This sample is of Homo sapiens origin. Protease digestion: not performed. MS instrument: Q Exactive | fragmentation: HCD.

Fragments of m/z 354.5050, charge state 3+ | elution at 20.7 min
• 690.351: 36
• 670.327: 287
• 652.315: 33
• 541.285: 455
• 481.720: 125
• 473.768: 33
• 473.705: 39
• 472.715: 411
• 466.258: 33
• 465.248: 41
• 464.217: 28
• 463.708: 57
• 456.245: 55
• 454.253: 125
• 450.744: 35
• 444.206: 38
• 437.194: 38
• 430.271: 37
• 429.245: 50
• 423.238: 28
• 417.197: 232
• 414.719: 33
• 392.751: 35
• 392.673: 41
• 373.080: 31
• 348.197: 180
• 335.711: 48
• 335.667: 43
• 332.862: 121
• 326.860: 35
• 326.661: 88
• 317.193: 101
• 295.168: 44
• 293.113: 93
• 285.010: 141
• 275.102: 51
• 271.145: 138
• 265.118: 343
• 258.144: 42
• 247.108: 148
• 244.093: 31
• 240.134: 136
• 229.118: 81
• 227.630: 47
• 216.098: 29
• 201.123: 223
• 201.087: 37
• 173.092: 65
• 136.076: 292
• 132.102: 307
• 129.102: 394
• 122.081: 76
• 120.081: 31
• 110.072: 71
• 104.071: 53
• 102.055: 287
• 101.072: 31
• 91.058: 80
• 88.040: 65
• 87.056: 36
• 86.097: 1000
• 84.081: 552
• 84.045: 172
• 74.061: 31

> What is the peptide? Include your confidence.
VEYESHRAA, probability 0.99

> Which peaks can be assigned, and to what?
imm. E-H2O at 84.045, imm. E at 102.055, imm. H at 110.072, imm. Y at 136.076, a2 at 201.123, y4^2+ at 227.630, b2 at 229.118, y5^2+ at 271.145, y3 at 317.193, y6-H2O^2+ at 326.661, y6^2+ at 335.667, y7^2+ at 417.197, y4 at 454.253, y8-H2O^2+ at 472.715, y8^2+ at 481.720, y5 at 541.285, y6-H2O at 652.315, y6 at 670.327

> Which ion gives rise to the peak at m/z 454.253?
m/z 454.253 is labelled y4, which refers to the last 4 residues (HRAA), charge 1+.